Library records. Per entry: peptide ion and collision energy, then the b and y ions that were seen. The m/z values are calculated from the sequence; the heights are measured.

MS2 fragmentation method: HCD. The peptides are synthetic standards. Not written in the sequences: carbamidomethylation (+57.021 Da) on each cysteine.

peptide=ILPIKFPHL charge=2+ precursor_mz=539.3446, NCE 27
132.102 2 y1
227.175 10 b2
269.161 2 y2
366.214 4 y3
426.261 100 y7(2+)
482.803 8 y8(2+)
513.282 2 y4
641.377 6 y5
754.461 2 y6
851.514 36 y7

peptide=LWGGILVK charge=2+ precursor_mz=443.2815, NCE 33
147.113 33 y1
246.181 25 y2
300.171 13 b2
359.265 16 y3
414.214 9 b4
472.349 2 y4
527.298 8 b5
529.371 4 y5
586.392 100 y6
772.472 49 y7

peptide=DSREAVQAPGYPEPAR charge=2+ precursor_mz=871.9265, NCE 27
175.119 5 y1
343.209 15 y3
359.167 2 b3
488.210 2 b4
569.304 3 y5
658.315 1 b6
732.367 1 y6
786.374 2 b7
814.413 100 y15(2+)
857.411 5 b8
886.442 8 y8
957.479 3 y9
1085.537 3 y10
1174.549 4 b11
1184.606 2 y11
1255.643 2 y12
1384.686 3 y13
1400.644 11 b13
1568.734 2 b15

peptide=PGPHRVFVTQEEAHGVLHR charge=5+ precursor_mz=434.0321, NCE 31
155.081 14 b2
156.593 3 y2(2+)
175.119 44 y1
213.135 1 y3(2+)
240.142 7 y6(3+)
263.821 1 y7(3+)
264.482 5 b7(3+)
273.151 14 b5(2+)
291.180 4 y5(2+)
312.178 27 y2
322.685 27 b6(2+)
331.187 6 b9(3+)
359.709 54 y6(2+)
395.228 19 y7(2+)
396.219 86 b7(2+)
425.262 36 y3
445.753 41 b8(2+)
459.749 10 y8(2+)
496.277 15 b9(2+)
524.330 9 y4
529.267 2 b14(3+)
545.294 7 b5
548.274 2 b15(3+)
560.307 5 b10(2+)
581.352 100 y5
588.299 3 y10(2+)
624.828 4 b11(2+)
638.823 3 y11(2+)
639.006 2 y16(3+)
644.363 6 b6
689.349 3 b12(2+)
718.411 20 y6
789.448 9 y7
791.431 16 b7
890.500 4 b8
918.490 1 y8

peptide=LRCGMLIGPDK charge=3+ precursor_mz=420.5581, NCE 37
147.113 23 y1
180.100 3 y3(2+)
208.611 1 y4(2+)
244.126 7 b4(2+)
262.140 20 y2
270.192 8 b2
309.646 1 b5(2+)
359.193 38 y3
416.214 100 y4
430.223 3 b3
487.245 29 b4
529.298 23 y5
618.285 59 b5
642.382 5 y6
731.369 26 b6